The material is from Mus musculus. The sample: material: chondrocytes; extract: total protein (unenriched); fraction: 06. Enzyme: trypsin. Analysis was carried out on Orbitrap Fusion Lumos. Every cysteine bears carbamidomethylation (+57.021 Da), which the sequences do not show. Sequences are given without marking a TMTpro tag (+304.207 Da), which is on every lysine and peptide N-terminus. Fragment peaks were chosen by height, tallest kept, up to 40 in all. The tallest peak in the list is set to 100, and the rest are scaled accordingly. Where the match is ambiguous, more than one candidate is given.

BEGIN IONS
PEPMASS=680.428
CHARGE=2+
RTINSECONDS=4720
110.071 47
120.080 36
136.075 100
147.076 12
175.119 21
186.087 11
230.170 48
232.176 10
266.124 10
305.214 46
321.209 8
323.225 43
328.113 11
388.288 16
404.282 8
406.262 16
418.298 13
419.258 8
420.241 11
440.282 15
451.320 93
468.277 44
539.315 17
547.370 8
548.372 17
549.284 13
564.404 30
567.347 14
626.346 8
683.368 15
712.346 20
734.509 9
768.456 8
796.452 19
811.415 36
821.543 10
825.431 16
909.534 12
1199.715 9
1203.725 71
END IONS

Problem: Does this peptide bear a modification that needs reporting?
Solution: No, none.

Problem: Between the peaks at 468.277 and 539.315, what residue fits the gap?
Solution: The match is alanine (A): gap 71.038, residue mass 71.037.

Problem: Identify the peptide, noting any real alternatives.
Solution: YASGLLK (99%)

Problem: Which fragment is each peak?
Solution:
- 136.08: imm(Y)
- 305.21: cleaved tag
- 440.28: a1
- 451.32: y1
- 468.28: b1
- 539.32: b2
- 564.40: y2
- 626.35: b3
- 683.37: b4
- 734.51: y4
- 768.46: a5
- 796.45: b5
- 821.54: y5
- 909.53: b6

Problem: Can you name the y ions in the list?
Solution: y1, y2, y4 and y5.

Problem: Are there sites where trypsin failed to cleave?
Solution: No missed cleavages.